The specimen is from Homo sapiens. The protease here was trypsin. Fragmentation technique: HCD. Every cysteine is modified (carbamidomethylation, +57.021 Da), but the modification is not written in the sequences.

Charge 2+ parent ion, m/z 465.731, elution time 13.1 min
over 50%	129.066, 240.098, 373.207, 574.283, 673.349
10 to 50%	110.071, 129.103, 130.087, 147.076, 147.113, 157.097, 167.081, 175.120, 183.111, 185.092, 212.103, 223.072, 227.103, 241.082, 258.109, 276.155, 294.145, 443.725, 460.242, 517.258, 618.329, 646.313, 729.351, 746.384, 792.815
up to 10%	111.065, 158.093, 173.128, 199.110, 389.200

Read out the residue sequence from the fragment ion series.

Precursor neutral mass is 929.447 Da (m/z 465.731, charge state 2+).

y-ion series, C-terminus onward, starting at 19.018 (water plus a proton):
y1 147.113: +128.095 = K
y2 276.155: +129.042 = E
y3 373.207: +97.052 = P
y4 460.242: +87.035 = S
y5 517.258: +57.016 = G
y6 574.283: +57.025 = G
y7 673.349: +99.066 = V
Gap between the last y ion and the whole peptide (MH+): 257.11 = a gap consistent with A + W, or E + Q

These singly charged ions give only part of the sequence: [gap 257.11]VGGSPEK.

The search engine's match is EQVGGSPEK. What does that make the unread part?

257.11 = EQ (calculated 257.101)
Whole peptide: calculated 929.445 Da, measured 929.447.

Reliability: firm
Matched peaks: 574.283 y(6); 373.207 y(3); 240.098 b(2)-H2O; 673.349 y(7); 129.103 y(1)-H2O; 227.103 internal PE; 147.113 y(1); 258.109 b(2); 185.092 internal SP; 460.242 y(4); 517.258 y(5); 276.155 y(2); 241.082 b(2)-NH3; 157.097 internal VG; 167.081 internal SP-H2O; 130.087 y(1)-NH3